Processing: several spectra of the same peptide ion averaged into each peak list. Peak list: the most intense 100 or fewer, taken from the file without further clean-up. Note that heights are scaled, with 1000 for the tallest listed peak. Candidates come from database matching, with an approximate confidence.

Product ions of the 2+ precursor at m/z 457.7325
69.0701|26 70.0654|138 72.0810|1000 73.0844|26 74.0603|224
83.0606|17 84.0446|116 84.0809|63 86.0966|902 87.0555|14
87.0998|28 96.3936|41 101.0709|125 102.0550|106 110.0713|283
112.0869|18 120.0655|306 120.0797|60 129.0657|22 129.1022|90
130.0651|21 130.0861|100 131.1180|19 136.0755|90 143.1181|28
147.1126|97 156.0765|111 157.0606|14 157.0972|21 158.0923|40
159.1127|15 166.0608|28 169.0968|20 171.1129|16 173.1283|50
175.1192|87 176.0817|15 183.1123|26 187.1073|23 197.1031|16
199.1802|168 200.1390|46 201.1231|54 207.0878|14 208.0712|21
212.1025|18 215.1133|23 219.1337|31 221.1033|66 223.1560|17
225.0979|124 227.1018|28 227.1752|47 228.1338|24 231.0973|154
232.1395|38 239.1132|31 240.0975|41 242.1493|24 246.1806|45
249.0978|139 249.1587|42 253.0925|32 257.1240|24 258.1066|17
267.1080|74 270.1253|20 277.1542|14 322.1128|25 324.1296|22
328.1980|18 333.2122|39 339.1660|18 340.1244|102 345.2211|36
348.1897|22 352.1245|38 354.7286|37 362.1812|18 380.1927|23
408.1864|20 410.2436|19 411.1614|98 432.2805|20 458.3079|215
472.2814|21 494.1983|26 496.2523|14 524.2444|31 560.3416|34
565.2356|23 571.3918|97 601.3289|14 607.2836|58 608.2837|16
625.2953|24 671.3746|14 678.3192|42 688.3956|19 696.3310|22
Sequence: SHDALTAVT
Confidence: secure
Lower-ranked matches: none
Monoisotopic mass: 913.4505 Da | Explained intensity: 52% | Backbone bonds with an ion: 7 of 8 | Protein: Large ribosomal subunit protein bL32 (rpmF, P0A7N4) | Stretches of unproven order: S1-H2
Ions assigned:
72.08  immonium V
73.08  immonium V iso1
74.06  immonium T
86.10  immonium L/I
87.10  immonium L/I iso1
102.06  y1-H2O
110.07  immonium H
120.07  y1
143.12  int. AV-CO
171.11  int. AV
197.10  a2
201.12  y2-H2O
207.09  b2-H2O
219.13  y2
225.10  b2
253.09  int. HD
322.11  b3-H2O
324.13  int. HDA
340.12  b3
411.16  b4
496.25  a5
524.24  b5
607.28  b6-H2O
608.28  b6-H2O iso1
625.30  b6
678.32  b7-H2O
696.33  b7

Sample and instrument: Sample species: Escherichia coli. Fragmentation was done with HCD.